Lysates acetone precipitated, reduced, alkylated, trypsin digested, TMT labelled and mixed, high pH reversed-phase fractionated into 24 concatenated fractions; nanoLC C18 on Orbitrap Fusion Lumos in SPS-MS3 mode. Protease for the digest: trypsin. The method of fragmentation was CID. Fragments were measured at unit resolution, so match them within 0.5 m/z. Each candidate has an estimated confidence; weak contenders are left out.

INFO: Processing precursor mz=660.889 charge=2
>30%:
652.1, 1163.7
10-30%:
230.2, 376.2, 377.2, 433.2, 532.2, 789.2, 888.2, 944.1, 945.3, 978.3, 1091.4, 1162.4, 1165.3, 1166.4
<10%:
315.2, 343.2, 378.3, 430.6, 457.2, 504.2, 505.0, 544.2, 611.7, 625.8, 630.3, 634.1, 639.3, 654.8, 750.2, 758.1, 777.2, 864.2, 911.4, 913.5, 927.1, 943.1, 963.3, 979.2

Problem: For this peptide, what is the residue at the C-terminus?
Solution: Lysine, K.

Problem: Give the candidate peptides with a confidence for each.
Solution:
- [TMT6plex]-LNSNMVGK[TMT6plex] (confidence 98%)

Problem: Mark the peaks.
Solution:
376.2 → y1
433.2 → y2
532.2 → y3
777.2 → y5
864.2 → y6
978.3 → y7
343.2 → b1
457.2 → b2
544.2 → b3
789.2 → b5
888.2 → b6
945.3 → b7
315.2 → a1
630.3 → a4
652.1 → parent-18^2
979.2 → y7 isotope